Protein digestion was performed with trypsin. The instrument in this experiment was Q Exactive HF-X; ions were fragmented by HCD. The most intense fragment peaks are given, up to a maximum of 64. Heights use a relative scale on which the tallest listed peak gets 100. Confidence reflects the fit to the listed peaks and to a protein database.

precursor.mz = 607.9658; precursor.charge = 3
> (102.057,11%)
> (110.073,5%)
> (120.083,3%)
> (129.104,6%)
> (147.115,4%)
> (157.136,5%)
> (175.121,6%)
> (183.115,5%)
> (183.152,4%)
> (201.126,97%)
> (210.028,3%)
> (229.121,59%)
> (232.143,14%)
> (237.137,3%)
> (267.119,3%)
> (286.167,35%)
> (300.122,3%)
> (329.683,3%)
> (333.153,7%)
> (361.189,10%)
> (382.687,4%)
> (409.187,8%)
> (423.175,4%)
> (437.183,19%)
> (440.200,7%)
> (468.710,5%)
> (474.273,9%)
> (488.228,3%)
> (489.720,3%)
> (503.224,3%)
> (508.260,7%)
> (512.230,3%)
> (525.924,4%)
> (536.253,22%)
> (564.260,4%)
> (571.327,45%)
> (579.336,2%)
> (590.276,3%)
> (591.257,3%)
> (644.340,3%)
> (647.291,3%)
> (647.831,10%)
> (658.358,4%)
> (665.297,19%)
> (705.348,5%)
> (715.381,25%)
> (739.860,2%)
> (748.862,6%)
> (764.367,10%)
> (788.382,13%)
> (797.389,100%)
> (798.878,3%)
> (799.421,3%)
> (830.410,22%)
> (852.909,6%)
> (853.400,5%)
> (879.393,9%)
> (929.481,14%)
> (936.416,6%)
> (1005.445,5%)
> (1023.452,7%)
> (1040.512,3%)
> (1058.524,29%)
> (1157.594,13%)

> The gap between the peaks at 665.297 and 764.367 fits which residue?
The residue mass of valine (V) is 99.068, which matches the gap of 99.070.

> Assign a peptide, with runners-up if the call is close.
VEPSDHVEVDGSPIEGR
Confidence: secure, 99%

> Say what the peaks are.
imm E	102.057
imm H	110.073
y1	175.121
a2	201.126
b2	229.121
y2	232.143
internal HV	237.137
y5 2+	286.167
internal PSD	300.122
y6 2+	329.683
b6 2+	333.153
y3	361.189
b7 2+	382.687
internal PSDH	437.183
y4	474.273
internal PSDHV	536.253
y5	571.327
b6-H2O	647.291
y12 2+	647.831
y6	658.358
b6	665.297
y13 2+	705.348
y7	715.381
y14-H2O 2+	739.860
y14 2+	748.862
b7	764.367
y15-H2O 2+	788.382
y15 2+	797.389
y8	830.410
y16-H2O 2+	852.909
y16-NH3 2+	853.400
y9	929.481
y10-H2O	1040.512
y10	1058.524
y11	1157.594

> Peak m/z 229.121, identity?
m/z 229.121 = b2; the first 2 residues (VE), charge 1+.

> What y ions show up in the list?
y1, y2, y3, y4, y5, y6, y7, y8, y9, y10, y11, y12, y13, y14 and y15.